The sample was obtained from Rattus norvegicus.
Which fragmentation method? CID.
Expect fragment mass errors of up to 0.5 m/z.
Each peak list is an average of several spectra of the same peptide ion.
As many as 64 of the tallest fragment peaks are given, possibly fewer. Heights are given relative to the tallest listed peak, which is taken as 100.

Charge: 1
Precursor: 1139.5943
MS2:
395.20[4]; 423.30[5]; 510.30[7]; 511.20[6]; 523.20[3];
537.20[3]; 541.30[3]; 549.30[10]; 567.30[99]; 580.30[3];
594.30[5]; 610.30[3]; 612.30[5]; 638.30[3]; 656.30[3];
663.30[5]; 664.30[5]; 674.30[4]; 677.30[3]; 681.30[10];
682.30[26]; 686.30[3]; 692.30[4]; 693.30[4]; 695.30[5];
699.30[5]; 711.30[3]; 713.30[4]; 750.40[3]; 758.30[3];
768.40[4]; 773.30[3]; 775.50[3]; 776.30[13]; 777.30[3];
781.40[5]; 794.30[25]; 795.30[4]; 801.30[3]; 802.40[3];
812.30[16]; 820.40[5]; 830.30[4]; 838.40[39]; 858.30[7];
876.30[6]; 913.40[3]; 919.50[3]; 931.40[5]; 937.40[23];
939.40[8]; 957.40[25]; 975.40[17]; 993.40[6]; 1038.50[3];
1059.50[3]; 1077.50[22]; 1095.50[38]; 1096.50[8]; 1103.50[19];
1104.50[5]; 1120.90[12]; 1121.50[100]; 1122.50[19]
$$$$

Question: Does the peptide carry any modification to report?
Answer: Modifications to report: none.

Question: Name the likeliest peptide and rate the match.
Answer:
1. TTVGVDGSLYK | 99%

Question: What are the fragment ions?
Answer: 1121.50 is precursor-H2O, 567.30 is y5, 838.40 is y8, 682.30 is y6, 937.40 is y9, 975.40 is b10-H2O, 812.30 is b9-H2O, 549.30 is y5-H2O